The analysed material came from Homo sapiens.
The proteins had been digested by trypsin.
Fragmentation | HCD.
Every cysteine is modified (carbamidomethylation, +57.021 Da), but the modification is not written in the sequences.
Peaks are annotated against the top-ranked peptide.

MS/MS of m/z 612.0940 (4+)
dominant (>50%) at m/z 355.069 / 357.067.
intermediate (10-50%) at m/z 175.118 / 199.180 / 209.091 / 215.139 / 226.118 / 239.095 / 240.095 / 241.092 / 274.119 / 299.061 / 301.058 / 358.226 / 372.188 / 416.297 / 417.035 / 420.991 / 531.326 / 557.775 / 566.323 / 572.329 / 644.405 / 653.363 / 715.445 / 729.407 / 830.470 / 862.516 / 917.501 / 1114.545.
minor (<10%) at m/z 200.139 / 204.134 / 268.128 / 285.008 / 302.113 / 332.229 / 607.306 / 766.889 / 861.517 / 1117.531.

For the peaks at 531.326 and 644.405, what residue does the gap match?
The spacing comes out at 113.079. That corresponds to leucine or isoleucine (L/I), residue mass 113.084.

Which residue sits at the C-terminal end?
R = arginine.

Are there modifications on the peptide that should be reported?
No, none.

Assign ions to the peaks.
175.12: y1, 416.30: y3, 531.33: y4, 644.41: y5, 715.45: y6, 358.23: y6 2+, 830.47: y7, 917.50: y8, 372.19: b3, 572.33: b9 2+, 729.41: b12 2+, 200.14: y3-NH3 2+, 226.12: b2-NH3

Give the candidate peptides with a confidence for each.
NKEIFLRELISNASDALDKIR, 99%